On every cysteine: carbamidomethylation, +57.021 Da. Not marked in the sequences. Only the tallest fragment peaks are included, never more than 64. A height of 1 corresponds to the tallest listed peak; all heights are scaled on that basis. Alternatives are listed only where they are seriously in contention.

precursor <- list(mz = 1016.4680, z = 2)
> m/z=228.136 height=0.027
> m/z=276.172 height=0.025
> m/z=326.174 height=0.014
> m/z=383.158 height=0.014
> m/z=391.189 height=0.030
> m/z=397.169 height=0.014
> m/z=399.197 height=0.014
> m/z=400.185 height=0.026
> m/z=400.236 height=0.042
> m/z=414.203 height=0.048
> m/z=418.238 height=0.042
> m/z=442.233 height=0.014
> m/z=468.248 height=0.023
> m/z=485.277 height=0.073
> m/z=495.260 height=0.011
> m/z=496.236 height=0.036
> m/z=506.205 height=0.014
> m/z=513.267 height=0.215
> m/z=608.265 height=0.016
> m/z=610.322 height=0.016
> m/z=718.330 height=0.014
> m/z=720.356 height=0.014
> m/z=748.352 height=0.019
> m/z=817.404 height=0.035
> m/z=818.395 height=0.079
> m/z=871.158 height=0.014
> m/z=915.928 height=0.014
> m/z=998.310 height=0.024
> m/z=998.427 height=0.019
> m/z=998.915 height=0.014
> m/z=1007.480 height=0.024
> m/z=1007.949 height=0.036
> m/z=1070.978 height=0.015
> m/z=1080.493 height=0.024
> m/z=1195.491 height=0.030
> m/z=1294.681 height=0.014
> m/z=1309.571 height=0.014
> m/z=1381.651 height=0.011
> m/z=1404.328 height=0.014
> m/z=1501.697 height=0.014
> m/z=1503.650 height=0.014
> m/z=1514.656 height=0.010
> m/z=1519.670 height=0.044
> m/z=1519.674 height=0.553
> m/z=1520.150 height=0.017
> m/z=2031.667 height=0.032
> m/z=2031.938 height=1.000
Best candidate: ADLNVPLNDACEITDDTR - 0.90
Mods: only the fixed ones | Monoisotopic mass: 2030.9215 Da | Matched intensity: 53% | Cleavages seen: 6 of 17 | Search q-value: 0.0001 | Order taken from the database: A1-N4, L7-N8, D9-E12, I13-D15, D16-R18
What each peak is: 391.19 y3; 720.36 y6; 1195.49 y10; 1519.67 y13; 414.20 b4; 513.27 b5; 610.32 b6; 397.17 b4-NH3; 495.26 b5-H2O; 496.24 b5-NH3; 1007.95 parent-NH3^2; 2031.94 parent

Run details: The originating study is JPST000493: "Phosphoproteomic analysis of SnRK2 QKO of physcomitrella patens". Sample conditions: organism: Physcomitrella patens. The digesting enzyme was trypsin. The mass spectrometer was TripleTOF 5600.